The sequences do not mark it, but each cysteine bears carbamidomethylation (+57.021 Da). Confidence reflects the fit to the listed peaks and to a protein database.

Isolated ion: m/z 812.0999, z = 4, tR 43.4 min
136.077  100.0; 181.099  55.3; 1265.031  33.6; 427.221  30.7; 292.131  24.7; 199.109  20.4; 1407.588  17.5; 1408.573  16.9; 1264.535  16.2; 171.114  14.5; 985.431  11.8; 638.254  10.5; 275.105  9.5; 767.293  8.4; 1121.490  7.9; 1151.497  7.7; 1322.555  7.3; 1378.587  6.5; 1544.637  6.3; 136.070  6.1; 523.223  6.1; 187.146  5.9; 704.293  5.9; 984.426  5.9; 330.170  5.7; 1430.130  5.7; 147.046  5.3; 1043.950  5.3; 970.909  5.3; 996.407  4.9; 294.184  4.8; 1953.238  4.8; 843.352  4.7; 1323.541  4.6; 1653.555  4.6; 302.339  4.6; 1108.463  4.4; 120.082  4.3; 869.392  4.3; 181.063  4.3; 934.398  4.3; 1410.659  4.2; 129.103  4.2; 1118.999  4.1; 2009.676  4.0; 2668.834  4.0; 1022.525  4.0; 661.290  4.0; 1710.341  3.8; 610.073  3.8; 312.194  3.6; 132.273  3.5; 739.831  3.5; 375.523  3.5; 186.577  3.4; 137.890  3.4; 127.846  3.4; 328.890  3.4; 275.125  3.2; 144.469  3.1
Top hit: YQPTLDPESEFAWHHPDAQTQEDTCDK 90%
PTMs: only the fixed ones; Calculated monoisotopic mass: 3244.3680 Da; Bond coverage: 11 of 26; Organism: Trichoplusia ni; Neutral mass: 3244.370 Da; Order not fixed by the main ion series: Y1-Q2, P3-T4, L5-D6, P7-E8, S9-A12, W13-H14, P16-Q19, T20-Q21, T24-K27
Marked peaks: [(136.077, "Imm-Y"), (181.099, "internal PT-H2O"), (1265.031, "y21++ M+1"), (427.221, "internal PTLD"), (292.131, "b2"), (199.109, "internal PT"), (1407.588, "y12"), (1264.535, "y21++"), (171.114, "internal PT-CO"), (985.431, "y25+++"), (638.254, "y5"), (275.105, "b2-NH3"), (767.293, "y6"), (1151.497, "y19++"), (1378.587, "y23++"), (1544.637, "y13"), (523.223, "y4"), (704.293, "y12++"), (330.170, "internal TLD"), (996.407, "y8"), (294.184, "internal PTL-H2O"), (843.352, "y21+++"), (120.082, "Imm-F"), (934.398, "y15++"), (129.103, "y1-H2O"), (661.290, "internal PESEFA"), (312.194, "internal PTL")]

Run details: The sample was taken from Trichoplusia ni. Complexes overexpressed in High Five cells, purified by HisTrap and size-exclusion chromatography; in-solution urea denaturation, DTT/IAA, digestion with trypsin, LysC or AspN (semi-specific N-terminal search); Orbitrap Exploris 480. Sample details: strain: High Five cells; material: purified recombinant human UBR4/KCMF1/CALM1 complex with copurified insect proteins; extract: HisTrap affinity and size-exclusion purification. Cleaved with trypsin. Instrument used: Orbitrap Exploris 480. Fragmentation used: HCD.